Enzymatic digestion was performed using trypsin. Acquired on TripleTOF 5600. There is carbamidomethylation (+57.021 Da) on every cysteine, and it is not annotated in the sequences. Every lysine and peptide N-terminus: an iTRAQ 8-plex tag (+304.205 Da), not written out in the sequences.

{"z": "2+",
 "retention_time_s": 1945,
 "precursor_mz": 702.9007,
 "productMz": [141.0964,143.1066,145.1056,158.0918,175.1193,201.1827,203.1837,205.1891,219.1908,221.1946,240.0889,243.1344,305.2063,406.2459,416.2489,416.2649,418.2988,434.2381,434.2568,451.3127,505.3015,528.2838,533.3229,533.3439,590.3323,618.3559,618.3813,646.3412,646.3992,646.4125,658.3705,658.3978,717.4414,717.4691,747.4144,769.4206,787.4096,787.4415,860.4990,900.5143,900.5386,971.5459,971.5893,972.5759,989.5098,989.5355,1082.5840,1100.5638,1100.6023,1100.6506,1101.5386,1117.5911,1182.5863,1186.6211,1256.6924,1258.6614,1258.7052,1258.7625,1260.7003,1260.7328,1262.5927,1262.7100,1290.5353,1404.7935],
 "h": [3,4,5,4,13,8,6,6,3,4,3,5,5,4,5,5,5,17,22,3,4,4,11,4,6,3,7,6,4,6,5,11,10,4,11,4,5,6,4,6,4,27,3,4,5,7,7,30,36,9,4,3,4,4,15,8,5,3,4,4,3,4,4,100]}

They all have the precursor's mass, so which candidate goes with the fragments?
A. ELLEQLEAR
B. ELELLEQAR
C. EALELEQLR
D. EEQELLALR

Which one? C, EALELEQLR. Per candidate, the matched b and y ions number 3 for A, 3 for B, 13 for C and 4 for D.

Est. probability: 0.99
Fragment matches:
158.0918 y1-NH3
175.1193 y1
416.2649 y3
434.2568 b1
505.3015 b2
528.2838 y4-NH3
618.3813 b3
658.3978 y5
747.4144 b4
769.4206 y6-H2O
787.4415 y6
860.4990 b5
900.5143 y7
971.5459 y8
989.5355 b6
1100.5638 b7-NH3
1117.5911 b7
1404.7935 p